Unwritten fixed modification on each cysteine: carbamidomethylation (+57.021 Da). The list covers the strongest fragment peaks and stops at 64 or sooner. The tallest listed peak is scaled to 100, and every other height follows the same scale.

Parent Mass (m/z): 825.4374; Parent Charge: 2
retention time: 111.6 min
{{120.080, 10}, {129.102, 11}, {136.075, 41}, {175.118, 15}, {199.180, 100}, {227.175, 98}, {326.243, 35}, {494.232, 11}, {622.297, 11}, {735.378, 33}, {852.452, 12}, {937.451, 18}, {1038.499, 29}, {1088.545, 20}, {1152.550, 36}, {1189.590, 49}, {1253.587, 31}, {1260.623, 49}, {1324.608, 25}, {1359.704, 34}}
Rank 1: LIVATNTW[Oxidation]LQM[Oxidation]ATR, probability 90%
Chemical formula: C72H120N20O22S
Theoretical neutral mass: 1648.8607 Da
Cleavages seen: 10 of 13
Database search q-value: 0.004
Order taken from the database: M11-T13
Peak annotations: 175.12 (y1), 199.18 (a2), 227.18 (b2), 326.24 (b3), 494.23 (y4), 622.30 (y5), 735.38 (y6), 937.45 (y7), 1038.50 (y8), 1088.55 (y9-CH4SO), 1152.55 (y9), 1189.59 (y10-CH4SO), 1253.59 (y10), 1260.62 (y11-CH4SO), 1359.70 (y12-CH4SO)

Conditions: The digest was prepared with trypsin. The peptides were measured on Q Exactive Plus.